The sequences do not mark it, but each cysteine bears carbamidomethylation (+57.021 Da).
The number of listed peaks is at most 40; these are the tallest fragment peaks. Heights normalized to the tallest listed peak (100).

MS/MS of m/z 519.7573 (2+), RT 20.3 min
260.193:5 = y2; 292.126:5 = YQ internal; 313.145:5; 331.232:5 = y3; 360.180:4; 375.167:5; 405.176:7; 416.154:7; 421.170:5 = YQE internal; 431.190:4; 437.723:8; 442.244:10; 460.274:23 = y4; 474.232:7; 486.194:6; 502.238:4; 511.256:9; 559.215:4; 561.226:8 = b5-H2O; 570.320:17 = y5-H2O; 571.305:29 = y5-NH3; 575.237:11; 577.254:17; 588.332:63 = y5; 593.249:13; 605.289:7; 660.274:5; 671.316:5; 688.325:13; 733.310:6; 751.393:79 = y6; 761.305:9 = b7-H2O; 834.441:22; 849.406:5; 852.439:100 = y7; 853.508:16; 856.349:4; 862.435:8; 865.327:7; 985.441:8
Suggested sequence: GETYQEALK
Reliability: confident
Mods: none | Chemical formula: C45H71N11O17 | Theoretical neutral mass: 1037.5029 Da | Mass error: -2.8 ppm | Backbone bonds with an ion: 6 of 8 | Stretches of unproven order: G1-E2, L8-K9

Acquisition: Digest: trypsin. Instrument: timsTOF Pro.